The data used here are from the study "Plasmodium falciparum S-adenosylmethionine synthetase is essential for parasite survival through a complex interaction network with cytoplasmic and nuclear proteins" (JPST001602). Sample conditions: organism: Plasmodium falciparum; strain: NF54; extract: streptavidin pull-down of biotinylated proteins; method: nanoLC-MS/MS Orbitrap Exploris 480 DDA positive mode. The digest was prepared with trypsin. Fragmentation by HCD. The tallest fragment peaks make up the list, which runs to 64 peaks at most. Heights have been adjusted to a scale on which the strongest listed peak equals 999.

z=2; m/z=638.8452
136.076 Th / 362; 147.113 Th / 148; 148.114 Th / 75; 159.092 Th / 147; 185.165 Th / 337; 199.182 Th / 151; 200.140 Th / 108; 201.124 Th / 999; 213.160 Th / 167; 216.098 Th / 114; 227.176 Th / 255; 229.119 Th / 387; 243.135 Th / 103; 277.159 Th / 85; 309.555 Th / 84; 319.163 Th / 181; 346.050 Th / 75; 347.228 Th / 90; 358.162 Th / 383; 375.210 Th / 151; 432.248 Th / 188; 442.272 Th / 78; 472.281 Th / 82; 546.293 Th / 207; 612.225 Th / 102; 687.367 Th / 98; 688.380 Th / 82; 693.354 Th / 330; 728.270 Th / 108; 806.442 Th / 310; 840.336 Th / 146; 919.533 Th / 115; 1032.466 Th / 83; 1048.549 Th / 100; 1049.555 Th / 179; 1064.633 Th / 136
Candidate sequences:
1. DLELLFNIGDK	99%
Chemical formula: C58H93N13O19 | Matched intensity: 56% | Cleavages seen: 8 of 10 | Neutral mass: 1275.676 Da
Peaks accounted for: 147.113 (y1), 319.163 (y3), 432.248 (y4), 546.293 (y5), 693.354 (y6), 806.442 (y7), 919.533 (y8), 229.119 (b2), 358.162 (b3), 201.124 (a2), 199.182 (internal LL-28), 227.176 (internal LL), 243.135 (internal LE)